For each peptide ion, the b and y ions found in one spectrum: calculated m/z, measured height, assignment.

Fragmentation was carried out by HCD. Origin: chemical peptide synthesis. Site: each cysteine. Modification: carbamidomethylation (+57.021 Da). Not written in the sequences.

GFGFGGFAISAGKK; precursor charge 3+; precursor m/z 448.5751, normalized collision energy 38
mz 935.531; y 0.406; id y10
mz 878.509; y 0.133; id y9
mz 821.488; y 0.117; id y8
mz 674.420; y 0.523; id y7
mz 603.382; y 0.461; id y6
mz 490.298; y 1.000; id y5
mz 403.266; y 0.282; id y4
mz 332.229; y 0.334; id y3
mz 275.208; y 0.132; id y2
mz 262.119; y 0.541; id b3
mz 205.097; y 0.684; id b2
mz 147.113; y 0.161; id y1

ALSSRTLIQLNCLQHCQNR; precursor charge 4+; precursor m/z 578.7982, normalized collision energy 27
mz 842.509; y 0.026; id b8
mz 842.369; y 0.032; id y6
mz 792.380; y 0.029; id y12^2
mz 747.716; y 0.044; id y18^3
mz 735.838; y 0.075; id y11^2
mz 729.425; y 0.101; id b7
mz 714.310; y 0.051; id y5
mz 713.358; y 0.030; id b18^3
mz 710.021; y 0.867; id y17^3
mz 681.011; y 0.031; id y16^3
mz 671.809; y 0.098; id y10^2
mz 615.267; y 0.102; id y9^2
mz 579.314; y 1.000; id b15^3
mz 577.251; y 0.044; id y4
mz 558.245; y 0.062; id y8^2
mz 485.788; y 0.022; id b9^2
mz 478.230; y 0.018; id y7^2
mz 185.128; y 0.098; id b2
mz 175.119; y 0.023; id y1

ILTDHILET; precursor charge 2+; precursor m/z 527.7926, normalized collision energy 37
mz 941.494; y 0.073; id y8
mz 935.520; y 0.039; id b8
mz 828.410; y 0.112; id y7
mz 806.477; y 0.092; id b7
mz 693.393; y 0.450; id b6
mz 612.335; y 0.063; id y5
mz 580.309; y 1.000; id b5
mz 443.250; y 0.021; id b4
mz 290.658; y 0.026; id b5^2
mz 249.108; y 0.038; id y2
mz 227.175; y 0.269; id b2
mz 120.066; y 0.493; id y1

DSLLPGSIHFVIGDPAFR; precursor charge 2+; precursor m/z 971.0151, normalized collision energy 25
mz 1766.911; y 0.006; id b17
mz 1625.880; y 0.006; id y15
mz 1512.796; y 0.507; id y14
mz 1451.753; y 0.301; id b14
mz 1415.743; y 0.036; id y13
mz 1358.722; y 0.011; id y12
mz 1336.726; y 0.015; id b13
mz 1279.704; y 0.064; id b12
mz 1271.690; y 0.034; id y11
mz 1166.620; y 0.054; id b11
mz 1158.605; y 0.133; id y10
mz 1067.552; y 0.060; id b10
mz 1021.547; y 0.083; id y9
mz 920.484; y 0.051; id b9
mz 913.502; y 0.110; id y17^2
mz 874.478; y 0.072; id y8
mz 869.986; y 0.042; id y16^2
mz 813.444; y 0.139; id y15^2
mz 783.425; y 0.028; id b8
mz 775.410; y 0.073; id y7
mz 756.902; y 1.000; id y14^2
mz 679.864; y 0.014; id y12^2
mz 670.341; y 0.017; id b7
mz 662.326; y 0.090; id y6
mz 636.348; y 0.004; id y11^2
mz 605.304; y 0.011; id y5
mz 579.806; y 0.022; id y10^2
mz 526.287; y 0.006; id b5
mz 490.277; y 0.613; id y4
mz 429.234; y 0.106; id b4
mz 316.150; y 0.290; id b3
mz 203.066; y 0.007; id b2
mz 175.119; y 0.027; id y1

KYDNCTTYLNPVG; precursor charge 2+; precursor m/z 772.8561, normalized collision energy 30
mz 1273.552; y 0.444; id b10
mz 1159.509; y 0.214; id b9
mz 1046.425; y 0.242; id b8
mz 883.361; y 0.131; id b7
mz 685.806; y 0.115; id b11^2
mz 662.351; y 0.068; id y6
mz 386.203; y 0.084; id y4
mz 272.160; y 1.000; id y3
mz 175.108; y 0.068; id y2

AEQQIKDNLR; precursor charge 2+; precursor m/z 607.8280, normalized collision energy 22
mz 1040.537; y 0.045; id b9
mz 1014.569; y 0.046; id y8
mz 886.510; y 0.164; id y7
mz 813.410; y 0.126; id b7
mz 758.452; y 0.229; id y6
mz 645.368; y 0.365; id y5
mz 572.309; y 0.129; id y9^2
mz 570.288; y 0.171; id b5
mz 517.273; y 0.210; id y4
mz 507.788; y 1.000; id y8^2
mz 457.204; y 0.137; id b4
mz 443.759; y 0.055; id y7^2
mz 402.246; y 0.159; id y3
mz 329.146; y 0.099; id b3
mz 201.087; y 0.067; id b2
mz 175.119; y 0.106; id y1

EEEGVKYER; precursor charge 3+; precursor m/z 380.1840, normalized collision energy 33
mz 751.410; y 0.066; id y6
mz 694.388; y 0.032; id y5
mz 595.320; y 0.623; id y4
mz 505.251; y 0.021; id y8^2
mz 467.225; y 1.000; id y3
mz 440.730; y 0.093; id y7^2
mz 376.208; y 0.243; id y6^2
mz 347.698; y 0.063; id y5^2
mz 304.162; y 0.230; id y2
mz 298.164; y 0.312; id y4^2
mz 259.092; y 0.021; id b2
mz 175.119; y 0.399; id y1

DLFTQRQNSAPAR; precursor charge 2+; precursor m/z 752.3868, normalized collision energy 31
mz 1329.655; y 0.058; id b12
mz 1258.617; y 0.023; id b11
mz 1161.565; y 0.134; id b10
mz 1090.528; y 0.042; id b9
mz 1003.496; y 0.014; id b8
mz 761.394; y 0.039; id b6
mz 743.379; y 0.243; id y7
mz 694.873; y 1.000; id y12^2
mz 638.331; y 0.027; id y11^2
mz 629.812; y 0.029; id b11^2
mz 615.321; y 0.043; id y6
mz 545.767; y 0.007; id b9^2
mz 501.278; y 0.015; id y5
mz 477.234; y 0.009; id b4
mz 450.244; y 0.011; id y8^2
mz 414.246; y 0.049; id y4
mz 376.187; y 0.014; id b3
mz 343.209; y 0.102; id y3
mz 229.118; y 0.068; id b2
mz 175.119; y 0.139; id y1

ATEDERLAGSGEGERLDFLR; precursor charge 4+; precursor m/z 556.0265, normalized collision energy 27
mz 886.427; y 0.004; id b8
mz 815.389; y 0.009; id b7
mz 760.397; y 0.009; id y14^2
mz 717.354; y 0.274; id y19^3
mz 703.855; y 0.041; id y13^2
mz 702.305; y 0.009; id b6
mz 683.671; y 1.000; id y18^3
mz 668.336; y 0.163; id y12^2
mz 663.382; y 0.004; id y5
mz 640.657; y 0.316; id y17^3
mz 639.826; y 0.026; id y11^2
mz 602.315; y 0.201; id y16^3
mz 596.309; y 0.051; id y10^2
mz 567.799; y 0.010; id y9^2
mz 559.301; y 0.028; id y15^3
mz 503.277; y 0.049; id y8^2
mz 472.228; y 0.003; id b9^2
mz 469.572; y 0.003; id y13^3
mz 445.893; y 0.003; id y12^3
mz 443.717; y 0.008; id b8^2
mz 435.271; y 0.021; id y3
mz 426.886; y 0.006; id y11^3
mz 417.162; y 0.007; id b4
mz 410.245; y 0.010; id y6^2
mz 408.198; y 0.018; id b7^2
mz 397.875; y 0.002; id y10^3
mz 351.656; y 0.008; id b6^2
mz 288.203; y 0.011; id y2
mz 175.119; y 0.014; id y1
mz 173.092; y 0.145; id b2